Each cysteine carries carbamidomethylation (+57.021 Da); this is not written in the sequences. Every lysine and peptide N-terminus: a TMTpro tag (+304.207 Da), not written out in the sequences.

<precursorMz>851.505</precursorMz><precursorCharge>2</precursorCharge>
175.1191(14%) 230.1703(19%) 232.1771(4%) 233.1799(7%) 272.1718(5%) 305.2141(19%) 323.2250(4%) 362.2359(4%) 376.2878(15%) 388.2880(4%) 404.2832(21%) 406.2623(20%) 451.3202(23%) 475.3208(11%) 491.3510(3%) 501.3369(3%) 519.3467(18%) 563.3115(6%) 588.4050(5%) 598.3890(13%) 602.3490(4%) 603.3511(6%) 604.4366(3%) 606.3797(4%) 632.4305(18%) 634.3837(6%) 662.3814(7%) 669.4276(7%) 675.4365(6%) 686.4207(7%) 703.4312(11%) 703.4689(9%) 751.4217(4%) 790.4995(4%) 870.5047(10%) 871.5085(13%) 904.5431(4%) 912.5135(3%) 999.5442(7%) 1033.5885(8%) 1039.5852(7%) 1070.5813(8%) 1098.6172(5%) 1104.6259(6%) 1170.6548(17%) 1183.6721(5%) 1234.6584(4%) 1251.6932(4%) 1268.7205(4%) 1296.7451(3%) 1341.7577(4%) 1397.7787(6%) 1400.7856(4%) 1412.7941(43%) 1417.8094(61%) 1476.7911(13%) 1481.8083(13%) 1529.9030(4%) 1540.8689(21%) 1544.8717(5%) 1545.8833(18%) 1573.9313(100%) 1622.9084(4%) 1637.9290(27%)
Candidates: unassigned
Measured neutral mass: 1700.995 Da

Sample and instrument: The analysed material came from Homo sapiens. Digestion enzyme: trypsin. Instrument: Q Exactive HF-X. Note that fragments of known charge are reported as if singly charged.